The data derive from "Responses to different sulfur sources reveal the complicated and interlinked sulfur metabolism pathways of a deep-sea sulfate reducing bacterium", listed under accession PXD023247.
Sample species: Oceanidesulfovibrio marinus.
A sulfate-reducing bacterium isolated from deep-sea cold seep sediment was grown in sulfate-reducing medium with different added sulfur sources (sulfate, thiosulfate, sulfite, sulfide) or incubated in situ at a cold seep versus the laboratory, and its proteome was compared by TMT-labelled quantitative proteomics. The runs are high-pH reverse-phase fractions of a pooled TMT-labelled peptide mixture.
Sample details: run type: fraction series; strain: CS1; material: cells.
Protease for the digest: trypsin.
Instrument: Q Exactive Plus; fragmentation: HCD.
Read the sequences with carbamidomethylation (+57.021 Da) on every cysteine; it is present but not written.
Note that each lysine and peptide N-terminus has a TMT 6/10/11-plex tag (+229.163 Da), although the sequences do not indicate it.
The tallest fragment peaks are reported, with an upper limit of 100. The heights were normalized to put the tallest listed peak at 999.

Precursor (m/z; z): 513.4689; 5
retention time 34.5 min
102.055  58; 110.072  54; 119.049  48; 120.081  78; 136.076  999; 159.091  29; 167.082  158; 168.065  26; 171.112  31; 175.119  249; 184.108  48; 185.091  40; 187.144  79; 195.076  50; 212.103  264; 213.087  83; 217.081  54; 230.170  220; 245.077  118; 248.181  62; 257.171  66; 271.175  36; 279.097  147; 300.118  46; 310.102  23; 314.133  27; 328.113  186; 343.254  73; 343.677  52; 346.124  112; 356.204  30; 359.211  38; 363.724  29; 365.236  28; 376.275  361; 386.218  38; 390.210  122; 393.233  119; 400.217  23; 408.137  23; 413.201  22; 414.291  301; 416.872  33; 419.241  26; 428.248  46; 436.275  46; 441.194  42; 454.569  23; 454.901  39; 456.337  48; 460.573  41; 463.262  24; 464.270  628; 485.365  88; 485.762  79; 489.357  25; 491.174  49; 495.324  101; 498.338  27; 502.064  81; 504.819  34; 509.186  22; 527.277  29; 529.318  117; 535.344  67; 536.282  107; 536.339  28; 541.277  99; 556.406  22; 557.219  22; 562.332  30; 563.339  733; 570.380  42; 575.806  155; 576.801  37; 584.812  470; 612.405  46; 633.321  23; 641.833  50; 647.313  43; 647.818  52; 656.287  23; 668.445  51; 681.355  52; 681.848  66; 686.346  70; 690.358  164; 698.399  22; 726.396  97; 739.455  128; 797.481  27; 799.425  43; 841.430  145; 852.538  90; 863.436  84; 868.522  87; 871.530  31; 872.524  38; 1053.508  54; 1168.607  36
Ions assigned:
- y1, 376.275
- y2^2+, 257.171
- y3, 612.405
- y4^2+, 363.724
- y5^2+, 428.248
- y6^2+, 485.762
- y7^2+, 536.282
- y8, 1168.607
- y8^2+, 584.812
- y8^3+, 390.210
- y9^2+, 641.833
- y10^2+, 690.358
- y10^3+, 460.573
- b1, 393.233
- b2, 464.270
- b3, 563.339
- b4, 726.396
- b5, 841.430
- y2-18, 495.324
- y5-18^2+, 419.241
- y7-18^2+, 527.277
- y8-18^2+, 575.806
- y9-17^2+, 633.321
- y10-18^2+, 681.355
- y10-17^2+, 681.848
- b7-18, 1053.508
- a1, 365.236
- a2, 436.275
- a3, 535.344
- internal AV, 171.112
- internal PN-28, 184.108
- internal PN, 212.103
- internal TD, 217.081
- internal DE, 245.077
- internal YD, 279.097
- internal PTD, 314.133
- internal DET-18, 328.113
- internal DET, 346.124
- internal YDE, 408.137
- internal YDET, 509.186
- internal PTDEN, 557.219
- internal PTDENV, 656.287
- imm(E), 102.055
- imm(H), 110.072
- imm(Y), 136.076
- tag ion, 230.170
Best match: YAVYDETIPNPTDENVHK
Assignment confidence: 0.99
Chemical formula: C109[13C]8H177N25[15N]2O37; Theoretical neutral mass: 2562.3008 Da; Matched intensity: 66%; Bonds covered: 15 of 17; Protein match: Iron-containing alcohol dehydrogenase (DQK91_21595, A0A6P1Z9T4); Protein positions: 66-83; Taxon: Oceanidesulfovibrio marinus; Residues whose order the peaks leave open: E6-I8